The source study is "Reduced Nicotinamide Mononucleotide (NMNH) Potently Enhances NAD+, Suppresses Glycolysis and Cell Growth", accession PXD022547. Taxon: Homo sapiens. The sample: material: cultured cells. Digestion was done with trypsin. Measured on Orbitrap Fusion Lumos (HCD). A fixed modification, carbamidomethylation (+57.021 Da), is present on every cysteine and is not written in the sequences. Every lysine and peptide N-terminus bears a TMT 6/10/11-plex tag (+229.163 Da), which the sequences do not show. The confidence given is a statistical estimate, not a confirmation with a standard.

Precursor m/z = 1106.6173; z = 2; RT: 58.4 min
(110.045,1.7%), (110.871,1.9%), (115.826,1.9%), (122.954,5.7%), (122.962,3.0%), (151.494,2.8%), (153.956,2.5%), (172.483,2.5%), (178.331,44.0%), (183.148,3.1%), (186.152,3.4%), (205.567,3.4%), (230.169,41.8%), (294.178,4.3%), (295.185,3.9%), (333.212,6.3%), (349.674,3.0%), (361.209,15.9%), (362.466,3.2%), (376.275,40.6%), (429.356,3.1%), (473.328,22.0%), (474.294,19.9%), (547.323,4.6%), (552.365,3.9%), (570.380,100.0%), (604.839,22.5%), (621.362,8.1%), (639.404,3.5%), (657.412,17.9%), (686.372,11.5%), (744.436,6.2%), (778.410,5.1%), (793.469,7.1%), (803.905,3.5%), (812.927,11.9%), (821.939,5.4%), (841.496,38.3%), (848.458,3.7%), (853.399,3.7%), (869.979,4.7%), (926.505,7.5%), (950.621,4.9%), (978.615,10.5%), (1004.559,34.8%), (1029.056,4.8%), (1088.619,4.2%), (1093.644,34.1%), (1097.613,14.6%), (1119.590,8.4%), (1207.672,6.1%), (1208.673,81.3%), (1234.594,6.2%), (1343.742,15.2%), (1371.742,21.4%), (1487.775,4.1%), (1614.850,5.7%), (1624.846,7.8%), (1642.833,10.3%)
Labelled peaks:
whole tag	230.169
a1	333.212
b1	361.209
y1	376.275
y2	473.328
b2	474.294
y3-H2O	552.365
y3	570.380
b6 2+	604.839
b3	621.362
y4-H2O	639.404
y4	657.412
b7 2+	686.372
y5	744.436
b9 2+	778.410
b10-H2O 2+	812.927
b10 2+	821.939
y6	841.496
y11 2+	869.979
y12 2+	926.505
a4	950.621
b4	978.615
y7	1004.559
b5	1093.644
precursor-H2O 2+	1097.613
y8	1119.590
b6	1208.673
a7	1343.742
b7	1371.742
b10-H2O	1624.846
Possible sequences:
* MLFKDDYPSSPPK: 0.99
PTMs: only the fixed ones
Chemical formula: C94[13C]12H165N18[15N]3O27S
Calculated mass: 2211.2218 Da
Taxon: Homo sapiens
Stretches of unproven order: none